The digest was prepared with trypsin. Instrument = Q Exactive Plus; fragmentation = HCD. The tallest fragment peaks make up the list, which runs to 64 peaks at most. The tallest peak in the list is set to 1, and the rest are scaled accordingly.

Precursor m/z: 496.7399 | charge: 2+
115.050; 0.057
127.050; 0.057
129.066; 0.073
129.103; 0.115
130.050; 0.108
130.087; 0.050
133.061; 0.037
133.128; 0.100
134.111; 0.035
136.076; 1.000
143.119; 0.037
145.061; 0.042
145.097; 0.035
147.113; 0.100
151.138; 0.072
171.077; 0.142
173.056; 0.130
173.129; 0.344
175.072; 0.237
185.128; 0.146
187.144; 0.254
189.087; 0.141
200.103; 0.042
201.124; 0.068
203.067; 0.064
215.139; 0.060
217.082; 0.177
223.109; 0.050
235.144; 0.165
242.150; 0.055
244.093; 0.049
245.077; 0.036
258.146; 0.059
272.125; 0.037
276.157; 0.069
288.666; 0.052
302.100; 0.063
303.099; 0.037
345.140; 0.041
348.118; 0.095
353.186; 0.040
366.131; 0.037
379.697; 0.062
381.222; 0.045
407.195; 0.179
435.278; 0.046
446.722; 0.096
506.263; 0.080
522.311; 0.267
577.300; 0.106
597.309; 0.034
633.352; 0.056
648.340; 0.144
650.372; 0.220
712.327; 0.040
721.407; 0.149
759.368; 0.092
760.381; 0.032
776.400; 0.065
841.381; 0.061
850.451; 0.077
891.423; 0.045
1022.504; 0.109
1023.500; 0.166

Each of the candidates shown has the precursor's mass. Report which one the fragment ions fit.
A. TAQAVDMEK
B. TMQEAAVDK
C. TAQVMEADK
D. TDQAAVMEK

The answer is TDQAAVMEK, option D.

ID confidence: almost certain, 99%
Identified fragments: {"y1": 147.113, "y2": 276.157, "y3": 407.195, "y4": 506.263, "y5": 577.300, "y6": 648.340, "y7": 776.400, "y8": 891.423, "b2": 217.082, "b3": 345.140, "y1-H2O": 129.103, "y1-NH3": 130.087, "y2-H2O": 258.146, "y7-NH3": 759.368, "y7-H2O 2+": 379.697, "a2": 189.087, "int AAV": 242.150}